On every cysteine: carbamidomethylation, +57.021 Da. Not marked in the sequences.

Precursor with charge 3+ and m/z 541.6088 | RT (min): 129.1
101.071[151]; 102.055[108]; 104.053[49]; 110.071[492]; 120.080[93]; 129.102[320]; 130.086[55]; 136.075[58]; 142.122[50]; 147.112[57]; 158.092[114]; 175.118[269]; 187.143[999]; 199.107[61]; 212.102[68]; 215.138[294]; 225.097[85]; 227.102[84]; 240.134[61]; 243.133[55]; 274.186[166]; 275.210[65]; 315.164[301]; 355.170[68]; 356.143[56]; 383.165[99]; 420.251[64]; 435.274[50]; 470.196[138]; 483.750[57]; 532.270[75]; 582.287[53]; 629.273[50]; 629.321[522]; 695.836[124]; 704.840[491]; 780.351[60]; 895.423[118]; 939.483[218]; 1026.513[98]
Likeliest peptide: TLSSAHSPNVPEEVR
Match confidence: confident, 99%
PTMs: none
Calculated monoisotopic mass: 1621.8060 Da
Explained intensity: 77%
Backbone bonds with an ion: 9 of 14
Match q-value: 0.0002
From protein: PPM-type phosphatase domain-containing protein (Bma-fem-2, A0A4E9F1P8)
Residues: 279-293
Organism: Brugia malayi
Observed mass: 1621.805 Da
Order not shown by the fragments: T1-L2, S3-A5, P8-N9
Marked peaks:
101.071[151] <n/a>; 102.055[108] <immonium E>; 104.053[49] <n/a>; 110.071[492] <immonium H>; 120.080[93] <n/a>; 129.102[320] <n/a>; 130.086[55] <n/a>; 136.075[58] <n/a>; 142.122[50] <n/a>; 147.112[57] <n/a>; 158.092[114] <y1-NH3+>; 175.118[269] <y1+>; 187.143[999] <a2+>; 199.107[61] <PE-CO internal>; 212.102[68] <PN internal>; 215.138[294] <b2+>; 225.097[85] <HS internal>; 227.102[84] <PE internal>; 240.134[61] <n/a>; 243.133[55] <n/a>; 274.186[166] <y2+>; 275.210[65] <n/a>; 315.164[301] <y5++>; 355.170[68] <n/a>; 356.143[56] <PEE internal>; 383.165[99] <SSAH internal>; 420.251[64] <n/a>; 435.274[50] <n/a>; 470.196[138] <n/a>; 483.750[57] <n/a>; 532.270[75] <y4+>; 582.287[53] <y10++>; 629.273[50] <n/a>; 629.321[522] <y5+>; 695.836[124] <y13-H2O++>; 704.840[491] <y13++>; 780.351[60] <n/a>; 895.423[118] <b9+>; 939.483[218] <y8+>; 1026.513[98] <y9+>

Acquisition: In terms of species, the sample is from Brugia malayi. Sample conditions: material: whole worms; time: adult male; treatment: PNGase F deglycosylation in 18O water; extract: total tryptic peptides (no enrichment). The proteins underwent trypsin digestion. Analysis was carried out on Q Exactive.